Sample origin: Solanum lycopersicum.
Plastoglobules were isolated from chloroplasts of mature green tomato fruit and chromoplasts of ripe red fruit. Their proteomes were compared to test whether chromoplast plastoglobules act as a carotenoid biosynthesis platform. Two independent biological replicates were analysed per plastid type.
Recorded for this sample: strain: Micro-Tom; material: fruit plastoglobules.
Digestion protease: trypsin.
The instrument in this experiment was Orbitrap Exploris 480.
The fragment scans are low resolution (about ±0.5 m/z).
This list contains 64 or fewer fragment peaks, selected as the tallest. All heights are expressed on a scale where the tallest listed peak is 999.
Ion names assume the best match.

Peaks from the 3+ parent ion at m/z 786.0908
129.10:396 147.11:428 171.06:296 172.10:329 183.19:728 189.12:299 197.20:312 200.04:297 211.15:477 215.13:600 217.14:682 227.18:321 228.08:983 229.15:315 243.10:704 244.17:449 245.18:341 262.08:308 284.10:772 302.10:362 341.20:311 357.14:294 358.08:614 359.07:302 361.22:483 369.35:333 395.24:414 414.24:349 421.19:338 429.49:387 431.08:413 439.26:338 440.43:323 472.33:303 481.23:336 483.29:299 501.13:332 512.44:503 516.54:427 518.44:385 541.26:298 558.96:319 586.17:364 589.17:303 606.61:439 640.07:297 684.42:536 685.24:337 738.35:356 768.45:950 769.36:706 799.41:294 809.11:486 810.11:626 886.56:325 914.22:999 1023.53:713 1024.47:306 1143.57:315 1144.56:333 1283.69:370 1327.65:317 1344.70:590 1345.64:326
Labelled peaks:
ion	m/z
y_1+ +K	147.11
y_2+ +D	262.08
y_3+ +V	361.22
y_6+ +PLL	684.42
y_7+ +D	799.41
y_8+ +S	886.56
y_9+ +H	1023.53
y_11+ +FI	1283.69
y_13++ +FW	809.11
y_15++ +PI	914.22
b_2+ +ST	189.12
b_3+ +L	302.10
y_1-H2O+	129.10
b_2-H2O+	171.06
y_9+ M+1	1024.47
Peptide: STLEVPIFWFIHSDPLLVDK (prob. 99%)
PTMs: none
Molecular formula: C114H170N24O30
Bonds covered: 12 of 19
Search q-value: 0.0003
Protein match: DUF7906 domain-containing protein (LOC101252412, A0A3Q7H922)
Position in protein: 688-707
Protein's organism: Solanum lycopersicum
Measured neutral mass: 2355.251 Da
Order taken from the database: S1-T2, E4-V5, P6-I7, F8-W9, F10-I11, P15-L17